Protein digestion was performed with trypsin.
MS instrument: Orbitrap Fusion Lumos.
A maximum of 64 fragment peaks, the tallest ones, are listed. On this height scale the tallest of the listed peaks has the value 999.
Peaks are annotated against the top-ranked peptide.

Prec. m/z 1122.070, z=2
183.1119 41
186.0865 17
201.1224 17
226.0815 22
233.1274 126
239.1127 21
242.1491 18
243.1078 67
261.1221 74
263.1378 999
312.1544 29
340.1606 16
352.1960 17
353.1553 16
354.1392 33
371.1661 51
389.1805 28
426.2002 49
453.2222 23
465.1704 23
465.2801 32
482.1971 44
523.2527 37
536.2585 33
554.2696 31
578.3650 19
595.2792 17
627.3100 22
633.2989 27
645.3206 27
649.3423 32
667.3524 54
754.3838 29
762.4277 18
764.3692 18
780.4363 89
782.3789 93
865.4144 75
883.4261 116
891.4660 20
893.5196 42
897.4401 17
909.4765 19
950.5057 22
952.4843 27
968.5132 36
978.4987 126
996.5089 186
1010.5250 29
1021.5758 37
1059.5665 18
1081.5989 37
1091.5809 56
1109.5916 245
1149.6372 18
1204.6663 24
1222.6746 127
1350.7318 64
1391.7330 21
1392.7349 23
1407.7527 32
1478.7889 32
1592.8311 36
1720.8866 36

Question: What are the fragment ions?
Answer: b2-H2O at 183.1119, internal-QG at 186.0865, b2 at 201.1224, internal-PY-CO at 233.1274, internal-HT at 239.1127, internal-IQ at 242.1491, internal-NQ at 243.1078, internal-PY at 261.1221, y2 at 263.1378, b3-H2O at 312.1544, internal-NQP at 340.1606, internal-HTL at 352.1960, internal-QGAN at 371.1661, internal-QPY at 389.1805, y3 at 426.2002, internal-PAFH at 453.2222, internal-HTLI at 465.2801, y4 at 523.2527, internal-PAFHT at 554.2696, b6-H2O at 627.3100, b6 at 645.3206, b12-NH3^2 at 667.3524, a7 at 754.3838, b7-H2O at 764.3692, b7 at 782.3789, b8-H2O at 865.4144, b8 at 883.4261, b17^2 at 909.4765, a9 at 968.5132, b9-H2O at 978.4987, b9 at 996.5089, a10 at 1081.5989, b10-H2O at 1091.5809, b10 at 1109.5916, b11-H2O at 1204.6663, b11 at 1222.6746, b12 at 1350.7318, b13 at 1407.7527, b14 at 1478.7889, b15 at 1592.8311, b16 at 1720.8866

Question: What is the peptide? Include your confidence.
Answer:
  VTEPAFHTLIIQGANQPYPF	99%

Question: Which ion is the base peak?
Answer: The peak at m/z 263.1378 is y2: the last 2 residues (PF), charge 1+.

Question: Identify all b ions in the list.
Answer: b2, b6, b7, b8, b9, b10, b11, b12, b13, b14, b15, b16 and b17.

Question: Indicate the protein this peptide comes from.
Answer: Hypothetical lipoprotein (Fjoh_4343, A5FBR6), residues 71 to 90.